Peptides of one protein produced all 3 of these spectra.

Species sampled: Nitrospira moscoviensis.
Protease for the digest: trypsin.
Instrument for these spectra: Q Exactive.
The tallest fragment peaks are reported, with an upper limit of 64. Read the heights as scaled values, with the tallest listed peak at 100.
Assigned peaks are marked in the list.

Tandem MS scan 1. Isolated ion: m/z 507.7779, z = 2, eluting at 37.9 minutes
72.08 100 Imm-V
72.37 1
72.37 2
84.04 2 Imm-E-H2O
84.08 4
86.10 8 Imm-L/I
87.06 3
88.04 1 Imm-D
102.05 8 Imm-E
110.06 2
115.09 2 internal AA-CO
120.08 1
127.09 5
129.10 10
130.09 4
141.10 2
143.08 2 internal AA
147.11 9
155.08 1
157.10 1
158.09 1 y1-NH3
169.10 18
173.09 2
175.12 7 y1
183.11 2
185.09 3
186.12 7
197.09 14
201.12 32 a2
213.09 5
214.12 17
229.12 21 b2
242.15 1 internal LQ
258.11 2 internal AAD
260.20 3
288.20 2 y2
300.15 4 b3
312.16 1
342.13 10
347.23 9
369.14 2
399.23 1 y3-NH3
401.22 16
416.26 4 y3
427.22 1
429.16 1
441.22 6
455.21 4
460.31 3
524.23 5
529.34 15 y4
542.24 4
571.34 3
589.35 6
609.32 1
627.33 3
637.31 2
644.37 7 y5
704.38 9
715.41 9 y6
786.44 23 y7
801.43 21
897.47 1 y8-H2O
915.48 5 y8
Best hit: VEAADLQLR (prob. 90%)

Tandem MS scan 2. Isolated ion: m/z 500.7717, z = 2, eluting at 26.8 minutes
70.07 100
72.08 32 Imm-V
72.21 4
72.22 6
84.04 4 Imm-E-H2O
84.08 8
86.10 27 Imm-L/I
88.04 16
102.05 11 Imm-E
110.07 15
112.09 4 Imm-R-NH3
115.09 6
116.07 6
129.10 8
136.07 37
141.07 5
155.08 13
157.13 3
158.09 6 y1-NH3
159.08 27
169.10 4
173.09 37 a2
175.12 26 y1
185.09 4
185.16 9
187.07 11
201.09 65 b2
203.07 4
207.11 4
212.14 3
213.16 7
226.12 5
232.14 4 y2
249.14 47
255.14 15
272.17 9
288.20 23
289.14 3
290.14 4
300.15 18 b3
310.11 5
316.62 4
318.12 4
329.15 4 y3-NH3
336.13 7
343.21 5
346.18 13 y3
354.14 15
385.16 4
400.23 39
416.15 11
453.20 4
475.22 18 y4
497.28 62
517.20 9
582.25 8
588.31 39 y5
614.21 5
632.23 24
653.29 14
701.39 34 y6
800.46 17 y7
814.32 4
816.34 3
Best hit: AEVLLENGR (prob. 99%)
Apparently also in the isolation window: DAYAEYDR/2 at m/z 501.71, with b2 187.07, y2 290.14, y3 453.20, y4 582.25, y5 653.29, y6 816.34

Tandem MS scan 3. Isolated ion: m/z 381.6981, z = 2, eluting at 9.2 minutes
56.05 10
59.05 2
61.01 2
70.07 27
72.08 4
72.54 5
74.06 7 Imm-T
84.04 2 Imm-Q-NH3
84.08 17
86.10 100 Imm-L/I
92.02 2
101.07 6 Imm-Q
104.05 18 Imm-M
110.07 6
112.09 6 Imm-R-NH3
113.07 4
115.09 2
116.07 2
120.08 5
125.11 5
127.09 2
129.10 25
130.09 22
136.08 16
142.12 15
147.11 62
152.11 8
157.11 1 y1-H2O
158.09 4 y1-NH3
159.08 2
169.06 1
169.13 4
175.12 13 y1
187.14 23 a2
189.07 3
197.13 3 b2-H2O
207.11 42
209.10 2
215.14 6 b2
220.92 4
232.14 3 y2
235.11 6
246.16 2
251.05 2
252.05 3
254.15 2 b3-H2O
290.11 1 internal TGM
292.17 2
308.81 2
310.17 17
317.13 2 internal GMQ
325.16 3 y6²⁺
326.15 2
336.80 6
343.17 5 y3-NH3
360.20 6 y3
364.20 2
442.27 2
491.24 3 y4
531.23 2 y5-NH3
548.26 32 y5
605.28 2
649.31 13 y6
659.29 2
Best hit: LTGMQGR (prob. 99%)

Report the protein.
YhdP central domain-containing protein (NITMOv2_3250, A0A0K2GFA7).

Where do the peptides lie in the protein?
VEAADLQLR (241-249), LTGMQGR (517-523), AEVLLENGR (931-939).

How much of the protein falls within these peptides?
A total of 25 of 1119 residues (2%).